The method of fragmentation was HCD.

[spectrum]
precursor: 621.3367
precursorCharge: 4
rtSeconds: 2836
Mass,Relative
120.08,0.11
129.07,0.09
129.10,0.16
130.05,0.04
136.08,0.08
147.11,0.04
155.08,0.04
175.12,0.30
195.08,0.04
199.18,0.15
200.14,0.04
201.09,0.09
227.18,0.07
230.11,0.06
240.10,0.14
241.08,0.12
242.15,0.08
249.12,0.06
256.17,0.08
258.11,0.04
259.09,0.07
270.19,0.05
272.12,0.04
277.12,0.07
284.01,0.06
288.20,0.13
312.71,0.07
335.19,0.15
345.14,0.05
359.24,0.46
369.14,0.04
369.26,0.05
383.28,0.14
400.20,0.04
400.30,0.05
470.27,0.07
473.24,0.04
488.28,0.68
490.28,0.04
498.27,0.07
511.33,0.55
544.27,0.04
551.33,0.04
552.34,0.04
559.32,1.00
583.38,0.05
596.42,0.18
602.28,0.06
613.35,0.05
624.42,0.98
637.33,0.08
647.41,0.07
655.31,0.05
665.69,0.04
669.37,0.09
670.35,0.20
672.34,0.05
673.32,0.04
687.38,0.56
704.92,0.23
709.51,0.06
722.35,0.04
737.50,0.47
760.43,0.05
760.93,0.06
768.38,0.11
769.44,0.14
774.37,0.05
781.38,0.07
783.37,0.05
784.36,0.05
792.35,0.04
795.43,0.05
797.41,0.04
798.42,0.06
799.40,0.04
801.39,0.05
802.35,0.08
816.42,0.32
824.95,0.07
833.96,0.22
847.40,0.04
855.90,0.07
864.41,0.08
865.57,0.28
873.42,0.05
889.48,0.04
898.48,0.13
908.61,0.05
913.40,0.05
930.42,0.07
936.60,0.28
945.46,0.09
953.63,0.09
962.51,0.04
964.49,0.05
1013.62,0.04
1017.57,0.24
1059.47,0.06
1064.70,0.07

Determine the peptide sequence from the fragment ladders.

Precursor record: m/z 621.3367 | charge 4+ | neutral mass 2481.318 Da.

y ions, from the C-terminus, starting at water plus a proton (19.018):
y1 175.12: +156.10 = R
y2 288.20: +113.08 = L/I
y3 359.24: +71.04 = A
y4 488.28: +129.04 = E
y5 559.32: +71.04 = A
y6 687.38: +128.06 = Q
y7 816.42: +129.04 = E
y8 945.46: +129.04 = E
Beyond the last y ion, up to the whole peptide (MH+): 1536.86 = an open gap

b series, reading in from the N-terminus, initial value a proton (1.007):
b2 270.19: +269.18 = a gap that could be L/I + R
b3 383.28: +113.09 = L/I
b4 511.33: +128.05 = Q
b5 624.42: +113.09 = L/I
b6 737.50: +113.08 = L/I
b7 865.57: +128.07 = Q
b8 936.60: +71.03 = A
b9 1064.70: +128.10 = K

Given the precursor mass, the b ion at 1064.70 and the y ion at 945.46 break bonds that are 473.17 apart: an open gap

These steps get as far as {269.18}LQLLQAK{473.17}EEQAEALR, leaving the gaps open. Read L as L or I.

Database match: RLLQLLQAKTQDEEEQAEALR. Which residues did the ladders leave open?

Gap 269.18 -> RL (269.185)
Gap 473.17 -> TQDE (473.176)
Whole peptide: calculated 2481.319 Da, measured 2481.318.

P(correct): 0.99
What each peak is: y1 = 175.12, internal-LL-CO = 199.18, internal-AK = 200.14, internal-AE = 201.09, internal-LL = 227.18, internal-TQ = 230.11, internal-EQ-H2O = 240.10, internal-EE-H2O = 241.08, internal-LQ = 242.15, b4++ = 256.17, internal-EQ = 258.11, internal-EE = 259.09, b2 = 270.19, internal-AEA = 272.12, y2 = 288.20, b5++ = 312.71, y6-H2O++ = 335.19, internal-TQD = 345.14, y3 = 359.24, b6++ = 369.26, b3 = 383.28, y7-NH3++ = 400.20, y4-H2O = 470.27, y8++ = 473.24, y4 = 488.28, b4 = 511.33, y5 = 559.32, b10++ = 583.38, a5 = 596.42, b5 = 624.42, b11++ = 647.41, b17+++ = 665.69, y6-H2O = 669.37, y6-NH3 = 670.35, y6 = 687.38, b12++ = 704.92, a6 = 709.51, b6 = 737.50, b13-H2O++ = 760.43, b13-NH3++ = 760.93, b13++ = 769.44, y7-H2O = 798.42, y7-NH3 = 799.40, y7 = 816.42, b14-H2O++ = 824.95, b14++ = 833.96, y15-H2O++ = 864.41, b7 = 865.57, y15++ = 873.42, b15-H2O++ = 889.48, b15++ = 898.48, b8 = 936.60, y8 = 945.46, b16++ = 962.51, b9 = 1064.70